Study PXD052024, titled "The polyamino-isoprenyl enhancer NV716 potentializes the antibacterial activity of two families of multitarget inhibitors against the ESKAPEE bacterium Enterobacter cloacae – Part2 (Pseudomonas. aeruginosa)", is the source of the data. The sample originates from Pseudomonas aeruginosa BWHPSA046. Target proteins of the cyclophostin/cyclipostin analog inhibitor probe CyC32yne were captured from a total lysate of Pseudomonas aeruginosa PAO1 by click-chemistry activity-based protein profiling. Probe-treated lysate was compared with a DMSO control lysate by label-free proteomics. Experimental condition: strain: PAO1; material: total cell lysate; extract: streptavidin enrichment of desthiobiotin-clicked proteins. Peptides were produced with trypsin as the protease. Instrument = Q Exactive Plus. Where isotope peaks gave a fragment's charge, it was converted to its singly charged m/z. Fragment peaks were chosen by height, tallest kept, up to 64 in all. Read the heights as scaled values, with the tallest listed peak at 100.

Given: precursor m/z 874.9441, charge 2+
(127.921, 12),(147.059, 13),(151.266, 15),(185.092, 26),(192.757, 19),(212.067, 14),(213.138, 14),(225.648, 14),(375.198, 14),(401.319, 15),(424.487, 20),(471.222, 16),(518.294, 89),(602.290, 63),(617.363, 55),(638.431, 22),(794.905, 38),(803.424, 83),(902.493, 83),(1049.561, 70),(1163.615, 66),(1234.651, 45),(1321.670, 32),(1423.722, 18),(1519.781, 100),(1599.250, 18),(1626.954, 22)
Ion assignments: 518.294 [y5]; 617.363 [y6 +V]; 803.424 [y7 +E[Carbamidomethyl]]; 902.493 [y8 +V]; 1049.561 [y9 +F]; 1163.615 [y10 +N]; 1234.651 [y11 +A]; 1321.670 [y12 +S]; 1519.781 [y14 +PT]; 794.905 [y15-H2O²⁺]; 185.092 [int(SP)]; 471.222 [int(E[Carbamidomethyl]VGQ)]
Leading candidate: AASPTSANFVE[Carbamidomethyl]VGQSVK
Match confidence: 90%
Lower-ranked matches: nothing close
Modifications: carbamidomethylation on E11; Formula: C75H121N21O27; Protein: Biotin carboxyl carrier protein of acetyl-CoA carboxylase (accB, P37799); Location: 94-110